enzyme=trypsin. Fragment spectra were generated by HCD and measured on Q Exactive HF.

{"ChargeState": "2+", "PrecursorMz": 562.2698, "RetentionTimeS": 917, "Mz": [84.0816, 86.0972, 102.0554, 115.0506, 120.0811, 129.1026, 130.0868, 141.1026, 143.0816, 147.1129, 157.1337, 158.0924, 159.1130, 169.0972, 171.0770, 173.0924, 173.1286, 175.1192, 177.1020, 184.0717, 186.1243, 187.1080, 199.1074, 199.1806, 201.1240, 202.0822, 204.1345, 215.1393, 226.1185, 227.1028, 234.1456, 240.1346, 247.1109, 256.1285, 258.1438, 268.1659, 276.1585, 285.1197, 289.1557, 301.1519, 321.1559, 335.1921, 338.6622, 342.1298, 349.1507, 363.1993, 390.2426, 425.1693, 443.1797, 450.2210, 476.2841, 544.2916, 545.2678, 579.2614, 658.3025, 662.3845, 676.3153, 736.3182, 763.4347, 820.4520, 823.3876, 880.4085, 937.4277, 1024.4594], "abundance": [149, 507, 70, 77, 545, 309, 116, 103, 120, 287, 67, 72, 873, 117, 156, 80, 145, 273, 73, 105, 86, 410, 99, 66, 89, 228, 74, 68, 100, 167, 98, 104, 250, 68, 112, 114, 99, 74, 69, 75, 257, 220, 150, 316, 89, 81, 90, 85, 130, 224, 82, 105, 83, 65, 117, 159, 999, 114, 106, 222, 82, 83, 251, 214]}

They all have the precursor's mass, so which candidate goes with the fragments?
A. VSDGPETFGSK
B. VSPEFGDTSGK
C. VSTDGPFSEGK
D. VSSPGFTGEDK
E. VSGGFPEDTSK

E (VSGGFPEDTSK). Match counts for b and y ions: 5 for A, 5 for B, 5 for C, 4 for D and 14 for E.

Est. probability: 0.99
Ion assignments:
84.0816	immonium K-NH3
102.0554	immonium E
115.0506	int(GG)
120.0811	immonium F
129.1026	y1-H2O
130.0868	y1-NH3
147.1129	y1
159.1130	a2
169.0972	b2-H2O
184.0717	int(SGG-H2O)
187.1080	b2
199.1074	int(PE-CO)
202.0822	int(SGG)
226.1185	b3-H2O
227.1028	int(PE)
234.1456	y2
301.1519	b4
335.1921	y3
338.6622	y6^2
342.1298	int(PED)
349.1507	int(SGGF)
443.1797	int(PEDT)
450.2210	y4
545.2678	b6
579.2614	y5
658.3025	y6-H2O
676.3153	y6
823.3876	y7
880.4085	y8
937.4277	y9
1024.4594	y10